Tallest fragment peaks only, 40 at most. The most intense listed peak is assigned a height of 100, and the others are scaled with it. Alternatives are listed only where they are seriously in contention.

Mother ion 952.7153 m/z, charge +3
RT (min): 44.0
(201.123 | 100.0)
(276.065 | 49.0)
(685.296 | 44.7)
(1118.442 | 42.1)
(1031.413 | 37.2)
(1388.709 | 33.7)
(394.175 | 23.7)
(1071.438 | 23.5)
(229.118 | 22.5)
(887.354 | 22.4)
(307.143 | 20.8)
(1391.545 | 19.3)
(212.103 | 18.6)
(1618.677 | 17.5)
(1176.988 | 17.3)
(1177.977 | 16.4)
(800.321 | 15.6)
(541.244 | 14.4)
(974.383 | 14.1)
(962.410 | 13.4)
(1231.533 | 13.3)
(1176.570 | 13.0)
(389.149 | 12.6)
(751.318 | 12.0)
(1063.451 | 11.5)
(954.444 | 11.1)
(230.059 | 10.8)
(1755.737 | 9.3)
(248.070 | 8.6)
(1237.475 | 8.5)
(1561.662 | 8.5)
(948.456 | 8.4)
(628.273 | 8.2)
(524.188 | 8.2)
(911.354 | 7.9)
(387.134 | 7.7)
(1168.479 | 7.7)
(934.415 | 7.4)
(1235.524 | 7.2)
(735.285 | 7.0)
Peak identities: 307.14 is y2 +C[Carbamidomethyl]K | 394.18 is y3 +S | 541.24 is y4 +F | 628.27 is y5 +S | 685.30 is y6 +G | 800.32 is y7 +D | 887.35 is y8 +S | 974.38 is y9 +S | 1031.41 is y10 +G | 1118.44 is y11 +S | 1231.53 is y12 +L | 1391.55 is y13 +C[Carbamidomethyl] | 1561.66 is y15 +GI | 1618.68 is y16 +G | 1755.74 is y17 +H | 1071.44 is y20^2 +PC[Carbamidomethyl]E | 1176.99 is y22^2 +PN | 229.12 is b2 +DI | 389.15 is b3 +C[Carbamidomethyl] | 1168.48 is y22-NH3^2 | 201.12 is a2 | 212.10 is PN internal | 230.06 is SC[Carbamidomethyl]-H2O internal | 248.07 is SC[Carbamidomethyl] internal | 276.07 is C[Carbamidomethyl]D internal | 387.13 is PC[Carbamidomethyl]E internal | 524.19 is PC[Carbamidomethyl]EH internal | 735.29 is PNPC[Carbamidomethyl]EH internal
Call: DIC[Carbamidomethyl]DPNPC[Carbamidomethyl]EHGGIC[Carbamidomethyl]LSGSSDGSFSC[Carbamidomethyl]K (prob. 0.99)
Calculated mass: 2855.1255 Da | Mass error: -0.5 ppm | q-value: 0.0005 | Organism: Ovis aries | Precursor neutral mass: 2855.124 Da

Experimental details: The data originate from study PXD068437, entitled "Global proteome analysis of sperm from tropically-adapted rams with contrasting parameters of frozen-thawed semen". The sample analysed here came from Ovis aries. Label-free shotgun proteomics of sperm from tropically adapted hair rams classified as high or low semen freezability based on the loss of post-thaw motility. Each ram contributed two pooled sperm samples, from odd- and even-numbered collection days, each run in technical duplicate. The aim was to find proteins linked to sperm cryotolerance. Recorded for this sample: strain: hair sheep. The protease used was trypsin. MS used: Q Exactive Plus.